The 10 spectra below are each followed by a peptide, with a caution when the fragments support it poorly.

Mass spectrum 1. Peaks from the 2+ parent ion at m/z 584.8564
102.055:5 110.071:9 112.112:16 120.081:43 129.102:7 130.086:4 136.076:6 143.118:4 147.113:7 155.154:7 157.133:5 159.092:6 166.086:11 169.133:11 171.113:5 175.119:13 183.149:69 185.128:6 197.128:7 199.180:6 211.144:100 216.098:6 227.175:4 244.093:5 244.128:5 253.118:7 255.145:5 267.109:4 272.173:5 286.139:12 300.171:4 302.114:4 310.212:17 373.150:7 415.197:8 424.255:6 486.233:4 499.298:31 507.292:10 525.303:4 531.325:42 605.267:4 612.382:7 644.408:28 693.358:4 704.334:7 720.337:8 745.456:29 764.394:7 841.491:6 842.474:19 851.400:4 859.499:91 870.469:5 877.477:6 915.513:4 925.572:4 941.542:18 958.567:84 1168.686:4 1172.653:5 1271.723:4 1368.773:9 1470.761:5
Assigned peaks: 175.119 y1 +R; 531.325 y5; 644.408 y6 +I; 745.456 y7 +T; 859.499 y8 +N; 958.567 y9 +V; 211.144 b2 +(+26.02)-LA; 310.212 b3 +V; 424.255 b4 +N; 525.303 b5 +T; 841.491 y8-H2O; 842.474 y8-NH3; 941.542 y9-NH3; 507.292 b5-H2O; 112.112 a1; 183.149 a2; 143.118 int(AV-CO); 171.113 int(AV); 216.098 int(NT)
Proposed peptides:
- (+26.02)-LAVNTIGSLVR: 0.85
Cleavages seen: 6 of 10 | Measured neutral mass: 1167.698 Da | Order taken from the database: L1-A2, G7-V10

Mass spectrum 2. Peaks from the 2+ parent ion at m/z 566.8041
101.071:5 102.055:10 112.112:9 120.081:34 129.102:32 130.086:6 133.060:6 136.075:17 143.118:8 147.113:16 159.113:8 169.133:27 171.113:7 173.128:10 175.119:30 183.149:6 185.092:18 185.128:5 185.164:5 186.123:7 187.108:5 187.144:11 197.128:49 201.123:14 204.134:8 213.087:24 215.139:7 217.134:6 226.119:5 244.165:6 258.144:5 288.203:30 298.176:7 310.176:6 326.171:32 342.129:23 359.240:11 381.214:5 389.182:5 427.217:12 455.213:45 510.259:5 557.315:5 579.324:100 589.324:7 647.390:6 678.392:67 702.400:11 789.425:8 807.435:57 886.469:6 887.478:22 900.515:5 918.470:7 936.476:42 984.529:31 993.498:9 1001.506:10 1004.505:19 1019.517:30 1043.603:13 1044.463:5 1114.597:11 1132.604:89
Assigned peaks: 175.119 y1 +R; 288.203 y2 +I; 359.240 y3 +A; 579.324 y5 +GY; 678.392 y6 +V; 807.435 y7 +E; 936.476 y8 +E; 993.498 y9 +G; 197.128 b2 +(+26.02)-LG; 326.171 b3 +E; 455.213 b4 +E; 789.425 y7-H2O; 918.470 y8-H2O; 112.112 a1; 169.133 a2; 298.176 a3; 427.217 a4; 1132.604 prec; 185.128 int(AI); 102.055 immonium E; 136.075 immonium Y
Proposed peptides:
- (+26.02)-LGEEVGYAIR: 0.70
Measured neutral mass: 1131.594 Da

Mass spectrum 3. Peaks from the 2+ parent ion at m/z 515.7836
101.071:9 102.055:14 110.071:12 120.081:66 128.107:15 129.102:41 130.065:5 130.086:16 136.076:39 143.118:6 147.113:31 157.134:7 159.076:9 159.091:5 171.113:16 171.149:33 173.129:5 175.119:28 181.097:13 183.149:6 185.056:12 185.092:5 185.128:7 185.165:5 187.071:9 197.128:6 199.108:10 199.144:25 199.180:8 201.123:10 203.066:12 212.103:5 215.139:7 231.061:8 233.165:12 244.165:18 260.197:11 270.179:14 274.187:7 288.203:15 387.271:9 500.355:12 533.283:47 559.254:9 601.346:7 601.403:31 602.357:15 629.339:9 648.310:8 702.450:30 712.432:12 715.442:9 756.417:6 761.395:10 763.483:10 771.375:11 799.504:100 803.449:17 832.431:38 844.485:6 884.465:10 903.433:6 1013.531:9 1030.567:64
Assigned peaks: 175.119 y1 +R; 274.187 y2 +V; 387.271 y3 +L; 500.355 y4 +L; 601.403 y5 +T; 702.450 y6 +T; 799.504 y7 +P; 231.061 b2 +DD; 203.066 a2
Proposed peptides:
- DDPTTLLVR as its M+1 isotope: 0.99
Cleavages seen: 7 of 8 | Measured neutral mass: 1029.553 Da (M+1 peak) | Order taken from the database: none

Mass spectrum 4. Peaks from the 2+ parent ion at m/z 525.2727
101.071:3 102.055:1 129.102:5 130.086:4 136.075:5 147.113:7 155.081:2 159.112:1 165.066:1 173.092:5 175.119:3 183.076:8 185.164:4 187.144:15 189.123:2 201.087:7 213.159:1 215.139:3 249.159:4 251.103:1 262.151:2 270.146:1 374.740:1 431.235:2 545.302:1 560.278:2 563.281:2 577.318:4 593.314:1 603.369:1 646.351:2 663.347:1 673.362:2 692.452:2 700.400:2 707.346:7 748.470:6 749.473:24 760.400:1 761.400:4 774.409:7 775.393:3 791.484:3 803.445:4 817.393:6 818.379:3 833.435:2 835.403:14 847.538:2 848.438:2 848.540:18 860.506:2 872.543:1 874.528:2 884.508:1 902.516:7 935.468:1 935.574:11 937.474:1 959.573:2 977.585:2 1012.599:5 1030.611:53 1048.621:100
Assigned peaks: 175.119 y1 +R; 431.235 y3 +QQ; 560.278 y4 +E; 707.346 y5 +F; 835.403 y6 +Q; 215.139 b2 +TI; 817.393 y6-H2O; 818.379 y6-NH3; 187.144 a2; 101.071 immonium Q; 102.055 immonium E
Proposed peptides:
- TIQFEQQR: 0.90
Cleavages seen: 5 of 7 | Measured neutral mass: 1048.531 Da | Order taken from the database: T1-I2

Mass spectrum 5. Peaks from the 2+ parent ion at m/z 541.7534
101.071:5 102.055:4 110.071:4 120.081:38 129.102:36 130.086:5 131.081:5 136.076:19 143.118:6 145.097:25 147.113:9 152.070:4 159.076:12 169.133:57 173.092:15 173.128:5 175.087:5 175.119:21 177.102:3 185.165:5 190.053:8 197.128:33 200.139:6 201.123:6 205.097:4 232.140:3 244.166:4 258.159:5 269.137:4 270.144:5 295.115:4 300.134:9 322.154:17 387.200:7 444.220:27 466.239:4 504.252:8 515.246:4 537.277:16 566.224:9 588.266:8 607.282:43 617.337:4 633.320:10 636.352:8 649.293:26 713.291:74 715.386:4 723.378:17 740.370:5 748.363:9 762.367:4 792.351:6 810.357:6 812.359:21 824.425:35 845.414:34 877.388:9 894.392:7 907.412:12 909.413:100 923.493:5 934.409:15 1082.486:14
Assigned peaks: 175.119 y1 +R; 322.154 y2 +M(+15.99); 566.224 y4 +ED; 713.291 y5 +F; 812.359 y6 +V; 909.413 y7 +P; 173.092 b2 +TA; 270.144 b3 +P; 649.293 y5-CH4SO; 748.363 y6-CH4SO; 845.414 y7-CH4SO; 145.097 a2; 588.266 int(PVFED); 102.055 immonium E; 120.081 immonium F
Proposed peptides:
- TAPVFEDM(+15.99)R as its M+1 isotope: 0.99
Cleavages seen: 6 of 8 | Measured neutral mass: 1081.492 Da (M+1 peak) | Order taken from the database: T1-A2, E6-D7

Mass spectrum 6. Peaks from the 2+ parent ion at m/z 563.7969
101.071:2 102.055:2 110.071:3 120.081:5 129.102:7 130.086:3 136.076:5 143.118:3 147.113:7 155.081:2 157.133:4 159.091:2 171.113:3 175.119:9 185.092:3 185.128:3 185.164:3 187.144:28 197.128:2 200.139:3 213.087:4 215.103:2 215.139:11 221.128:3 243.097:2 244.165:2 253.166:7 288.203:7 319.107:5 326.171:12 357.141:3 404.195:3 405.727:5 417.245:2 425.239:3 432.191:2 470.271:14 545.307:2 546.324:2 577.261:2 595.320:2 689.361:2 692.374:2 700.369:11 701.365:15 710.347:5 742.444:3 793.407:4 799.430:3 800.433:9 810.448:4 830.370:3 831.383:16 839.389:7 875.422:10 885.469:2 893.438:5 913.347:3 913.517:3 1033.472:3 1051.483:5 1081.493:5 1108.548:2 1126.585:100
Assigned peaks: 175.119 y1 +R; 288.203 y2 +L; 417.245 y3 +E; 831.383 y7; 595.320 b5; 710.347 b6 +D; 839.389 b7 +E; 1126.585 prec; 102.055 immonium E
Proposed peptides:
- (+26.02)-LRPSDDELR: 0.35
Measured neutral mass: 1125.579 Da

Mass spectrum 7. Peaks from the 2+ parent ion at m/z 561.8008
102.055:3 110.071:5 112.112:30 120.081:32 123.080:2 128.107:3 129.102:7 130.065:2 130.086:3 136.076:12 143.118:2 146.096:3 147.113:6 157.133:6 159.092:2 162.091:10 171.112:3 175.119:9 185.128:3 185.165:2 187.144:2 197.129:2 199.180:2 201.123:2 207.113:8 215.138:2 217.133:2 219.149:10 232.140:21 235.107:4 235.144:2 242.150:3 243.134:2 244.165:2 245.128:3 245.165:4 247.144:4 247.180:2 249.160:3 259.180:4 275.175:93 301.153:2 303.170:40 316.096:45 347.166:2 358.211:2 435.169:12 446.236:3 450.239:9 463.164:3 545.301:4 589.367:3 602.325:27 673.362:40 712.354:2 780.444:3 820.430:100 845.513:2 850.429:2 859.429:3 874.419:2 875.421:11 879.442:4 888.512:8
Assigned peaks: 175.119 y1 +R; 232.140 y2 +G; 347.166 y3 +D; 446.236 y4 +V; 545.301 y5 +V; 602.325 y6 +G; 673.362 y7 +A; 820.430 y8 +F; 303.170 b2 +(+26.02)-YL; 450.239 b3 +F; 162.091 a1; 275.175 a2; 120.081 immonium F; 136.076 immonium Y
Proposed peptides:
- (+26.02)-YLFAGVVDGR: 0.85
Cleavages seen: 8 of 9 | Measured neutral mass: 1121.587 Da | Order taken from the database: Y1-L2

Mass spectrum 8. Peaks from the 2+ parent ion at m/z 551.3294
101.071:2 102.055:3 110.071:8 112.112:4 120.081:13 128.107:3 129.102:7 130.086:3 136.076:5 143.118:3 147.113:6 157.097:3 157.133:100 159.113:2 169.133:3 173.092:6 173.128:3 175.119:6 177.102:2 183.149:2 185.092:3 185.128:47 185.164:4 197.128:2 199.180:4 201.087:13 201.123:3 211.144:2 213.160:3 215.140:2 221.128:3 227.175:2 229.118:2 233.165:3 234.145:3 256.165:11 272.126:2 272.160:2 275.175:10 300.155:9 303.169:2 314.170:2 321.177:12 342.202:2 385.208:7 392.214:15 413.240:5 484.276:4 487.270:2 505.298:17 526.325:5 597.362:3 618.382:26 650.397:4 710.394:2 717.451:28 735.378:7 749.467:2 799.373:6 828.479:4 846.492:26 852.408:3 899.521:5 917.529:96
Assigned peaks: 147.113 y1 +K; 234.145 y2 +S; 321.177 y3 +S; 392.214 y4 +A; 505.298 y5 +L; 618.382 y6 +L; 717.451 y7 +V; 846.492 y8 +E; 917.529 y9 +A; 185.128 b2 +AI; 256.165 b3 +A; 385.208 b4 +E; 484.276 b5 +V; 597.362 b6 +L; 129.102 y1-H2O; 130.086 y1-NH3; 303.169 y3-H2O; 828.479 y8-H2O; 899.521 y9-H2O; 157.133 a2; 173.092 int(AE-CO); 185.164 int(VL-CO); 199.180 int(LL-CO); 201.087 int(AE); 201.123 int(EV-CO); 213.160 int(VL); 227.175 int(LL); 229.118 int(EV); 272.160 int(LAS); 300.155 int(AEV); 314.170 int(IAE); 342.202 int(EVL); 413.240 int(IAEV); 102.055 immonium E
Proposed peptides:
- AIAEVLLASSK: 0.99
Cleavages seen: 9 of 10 | Measured neutral mass: 1100.644 Da | Order taken from the database: A1-I2

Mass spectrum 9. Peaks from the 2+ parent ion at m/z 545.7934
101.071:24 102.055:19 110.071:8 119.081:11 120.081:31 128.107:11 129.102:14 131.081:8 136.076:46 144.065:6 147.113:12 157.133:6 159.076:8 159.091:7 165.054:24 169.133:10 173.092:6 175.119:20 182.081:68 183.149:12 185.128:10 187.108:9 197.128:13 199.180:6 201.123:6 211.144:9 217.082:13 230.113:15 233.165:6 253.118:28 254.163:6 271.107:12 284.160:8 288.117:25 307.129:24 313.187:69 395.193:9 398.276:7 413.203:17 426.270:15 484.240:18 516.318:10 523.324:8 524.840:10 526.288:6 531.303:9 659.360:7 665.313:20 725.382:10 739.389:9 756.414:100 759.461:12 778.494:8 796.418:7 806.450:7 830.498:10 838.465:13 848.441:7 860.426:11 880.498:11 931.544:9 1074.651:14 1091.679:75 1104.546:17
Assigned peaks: 182.081 y1 +Y; 253.118 y2 +A; 665.313 y6; 185.128 b2 +IA; 313.187 b3 +Q; 426.270 b4 +I; 523.324 b5 +P; 838.465 b8 +VSE; 157.133 a2; 398.276 a4; 284.160 int(PVS); 288.117 int(SEA); 413.203 int(PVSE); 484.240 int(PVSEA); 101.071 immonium Q; 102.055 immonium E; 136.076 immonium Y
Proposed peptides:
- IAQIPVSEAY: 0.99
Cleavages seen: 6 of 9 | Measured neutral mass: 1089.572 Da | Order taken from the database: I1-A2, V6-E8

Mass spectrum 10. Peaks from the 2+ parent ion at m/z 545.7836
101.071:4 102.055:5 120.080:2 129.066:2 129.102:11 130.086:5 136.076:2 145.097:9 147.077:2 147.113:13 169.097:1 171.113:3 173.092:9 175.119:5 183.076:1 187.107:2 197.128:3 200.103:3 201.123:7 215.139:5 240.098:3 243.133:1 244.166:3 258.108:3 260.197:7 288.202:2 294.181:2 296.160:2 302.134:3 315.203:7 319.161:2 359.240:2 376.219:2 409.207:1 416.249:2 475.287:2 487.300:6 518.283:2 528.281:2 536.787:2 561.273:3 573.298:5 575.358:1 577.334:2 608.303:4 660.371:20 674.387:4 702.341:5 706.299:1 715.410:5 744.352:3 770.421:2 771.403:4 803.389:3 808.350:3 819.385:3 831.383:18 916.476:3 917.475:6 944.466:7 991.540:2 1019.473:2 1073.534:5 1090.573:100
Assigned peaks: 147.113 y1 +K; 315.203 y3 +PA; 416.249 y4 +T; 660.371 y6 +PF; 917.475 y8 +EQ; 173.092 b2 +TA; 302.134 b3 +E; 129.102 y1-H2O; 130.086 y1-NH3; 201.123 y2-NH3; 770.421 y7-H2O; 771.403 y7-NH3; 145.097 a2; 101.071 immonium Q; 102.055 immonium E; 120.080 immonium F
Proposed peptides:
- TAEQPFTPAK as its M+1 isotope: 0.99
Cleavages seen: 6 of 9 | Measured neutral mass: 1089.553 Da (M+1 peak) | Order taken from the database: T1-A2, P5-F6, P8-A9

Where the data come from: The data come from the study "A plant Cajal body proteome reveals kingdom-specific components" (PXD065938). Organism: Nicotiana benthamiana. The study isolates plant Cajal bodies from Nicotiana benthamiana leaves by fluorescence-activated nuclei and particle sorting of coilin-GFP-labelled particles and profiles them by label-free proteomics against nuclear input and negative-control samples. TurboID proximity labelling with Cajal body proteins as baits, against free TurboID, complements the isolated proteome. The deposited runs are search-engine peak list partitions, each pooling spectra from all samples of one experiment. Protein cleavage by trypsin. Fragments with a clear isotope pattern were recalculated as singly charged ions.